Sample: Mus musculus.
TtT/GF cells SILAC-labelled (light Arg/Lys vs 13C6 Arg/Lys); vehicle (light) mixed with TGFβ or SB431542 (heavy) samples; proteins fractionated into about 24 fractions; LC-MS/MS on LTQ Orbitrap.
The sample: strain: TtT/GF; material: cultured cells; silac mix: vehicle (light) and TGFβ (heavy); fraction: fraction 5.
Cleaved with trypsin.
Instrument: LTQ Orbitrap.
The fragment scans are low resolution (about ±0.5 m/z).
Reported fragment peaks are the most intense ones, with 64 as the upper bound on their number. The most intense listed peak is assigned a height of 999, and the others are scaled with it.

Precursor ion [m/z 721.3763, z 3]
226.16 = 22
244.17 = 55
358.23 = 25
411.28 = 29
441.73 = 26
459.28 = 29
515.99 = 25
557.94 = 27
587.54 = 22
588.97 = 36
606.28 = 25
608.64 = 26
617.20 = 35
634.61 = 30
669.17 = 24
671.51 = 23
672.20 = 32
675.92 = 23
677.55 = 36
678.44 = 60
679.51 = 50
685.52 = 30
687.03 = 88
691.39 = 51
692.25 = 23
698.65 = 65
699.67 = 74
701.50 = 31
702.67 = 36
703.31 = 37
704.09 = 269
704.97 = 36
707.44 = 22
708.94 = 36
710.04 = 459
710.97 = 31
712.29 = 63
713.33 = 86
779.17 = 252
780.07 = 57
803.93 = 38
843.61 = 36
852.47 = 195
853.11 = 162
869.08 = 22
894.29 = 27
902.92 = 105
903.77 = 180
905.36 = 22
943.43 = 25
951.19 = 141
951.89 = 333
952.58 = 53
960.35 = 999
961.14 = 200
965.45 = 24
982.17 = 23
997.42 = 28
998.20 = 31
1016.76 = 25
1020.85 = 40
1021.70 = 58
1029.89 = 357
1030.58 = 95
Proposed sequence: NENTFLDLTVQQIEHLNK[Label:13C(6)] (strong, 85%); or something else (very weak, 15%)
Mods: a heavy SILAC label on K18
Matched intensity: 36%
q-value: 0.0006
Precursor neutral mass: 2161.107 Da
Residues whose order the peaks leave open: N1-E2, L6-T9, V10-K18
Peaks accounted for: 960.35: y(16)²⁺, 779.17: y(13)²⁺, 852.47: y(14)²⁺, 951.19: y(16)-H2O²⁺, 902.92: y(15)²⁺, 1030.58: b(9)-H2O, 713.33: y(12)-H2O²⁺, 244.17: b(2), 459.28: b(4), 557.94: y(9)²⁺, 358.23: b(3), 606.28: b(5)